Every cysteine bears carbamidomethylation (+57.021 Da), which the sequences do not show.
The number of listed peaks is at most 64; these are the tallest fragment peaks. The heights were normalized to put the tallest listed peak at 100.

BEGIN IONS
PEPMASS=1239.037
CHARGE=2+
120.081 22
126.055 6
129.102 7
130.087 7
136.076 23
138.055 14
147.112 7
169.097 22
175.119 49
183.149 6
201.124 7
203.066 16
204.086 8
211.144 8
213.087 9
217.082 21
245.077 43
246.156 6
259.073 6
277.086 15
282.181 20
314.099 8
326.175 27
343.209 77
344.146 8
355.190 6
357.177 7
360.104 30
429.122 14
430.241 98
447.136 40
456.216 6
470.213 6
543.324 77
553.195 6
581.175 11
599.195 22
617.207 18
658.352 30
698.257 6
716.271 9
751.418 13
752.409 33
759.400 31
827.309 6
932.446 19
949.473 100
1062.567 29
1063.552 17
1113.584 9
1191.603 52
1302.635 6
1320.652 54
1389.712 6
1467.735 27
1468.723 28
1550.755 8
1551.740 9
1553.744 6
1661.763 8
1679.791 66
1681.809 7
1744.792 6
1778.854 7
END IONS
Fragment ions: 175.119 (y1), 246.156 (y2), 343.209 (y3), 430.241 (y4), 543.324 (y5), 658.352 (y6), 759.400 (y7), 949.473 (y8), 1062.567 (y9), 1191.603 (y10), 1320.652 (y11), 245.077 (b2), 360.104 (b3), 447.136 (b4), 932.446 (y8-NH3), 1302.635 (y11-H2O), 1550.755 (y13-CH4SO), 1679.791 (y14-CH4SO), 1778.854 (y15-CH4SO), 429.122 (b4-H2O), 617.207 (b6-H2O), 716.271 (b7-H2O), 217.082 (a2), 169.097 (internal PA), 201.124 (internal TV), 203.066 (internal DS), 259.073 (internal EM(+15.99)-H2O), 277.086 (internal EM(+15.99)), 553.195 (internal EM(+15.99)FE), 120.081 (F immonium)
First choice: DEDSSTVEM(+15.99)FEEIW(+3.99)TDISPAR
Conf.: very likely, 90%
Modified residues: oxidation on M9 and oxidation to kynurenine on W14 | Theoretical neutral mass: 2476.0588 Da | Cleavages seen: 14 of 20 | Order taken from the database: D1-E2, S5-F10

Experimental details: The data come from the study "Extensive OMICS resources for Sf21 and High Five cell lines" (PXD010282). Species listed for the study: Spodoptera frugiperda and Trichoplusia ni. Sample details: strain: Sf21; material: cells; extract: tryptic peptides, high pH reversed-phase prefractionated; method: MaxQuant Andromeda peak list, HCD FTMS. Protease for the digest: trypsin. Fragment m/z values are singly charged equivalents where a charge could be assigned, and as recorded otherwise.